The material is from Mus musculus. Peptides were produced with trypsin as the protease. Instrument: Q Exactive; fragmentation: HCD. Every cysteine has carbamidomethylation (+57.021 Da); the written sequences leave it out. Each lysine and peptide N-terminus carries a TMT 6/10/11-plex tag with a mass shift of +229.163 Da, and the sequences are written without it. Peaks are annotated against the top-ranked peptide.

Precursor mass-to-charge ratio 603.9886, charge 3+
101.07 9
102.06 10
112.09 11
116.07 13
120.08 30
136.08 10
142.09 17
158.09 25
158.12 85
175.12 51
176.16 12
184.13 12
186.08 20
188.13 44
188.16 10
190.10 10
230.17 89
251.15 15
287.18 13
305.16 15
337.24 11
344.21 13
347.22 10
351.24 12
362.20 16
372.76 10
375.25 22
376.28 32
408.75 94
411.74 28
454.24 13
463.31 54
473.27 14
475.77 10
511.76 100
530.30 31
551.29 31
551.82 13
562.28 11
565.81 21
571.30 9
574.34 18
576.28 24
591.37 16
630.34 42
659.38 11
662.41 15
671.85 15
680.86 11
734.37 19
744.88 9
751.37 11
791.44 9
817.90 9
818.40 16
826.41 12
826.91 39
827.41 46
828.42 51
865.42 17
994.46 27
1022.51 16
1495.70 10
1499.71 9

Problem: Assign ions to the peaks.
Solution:
101.07: immonium Q
102.06: immonium E
112.09: immonium R-NH3
120.08: immonium F
158.09: y1-NH3+
175.12: y1+
230.17: whole tag
305.16: y2-NH3+
344.21: b1+
351.24: b2++
408.75: b3++
473.27: b4++
530.30: b5++
551.29: y4+
565.81: b6++
630.34: b7++
671.85: b8-H2O++
680.86: b8++
744.88: b9++
751.37: y6+
865.42: y7+
994.46: y8+

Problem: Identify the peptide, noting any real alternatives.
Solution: NKDENAETQFR [0.99]

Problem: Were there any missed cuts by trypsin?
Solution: The count is 1, after K2.

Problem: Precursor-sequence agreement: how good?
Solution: Referenced to the computed m/z of 603.9880, the error is +0.9 ppm.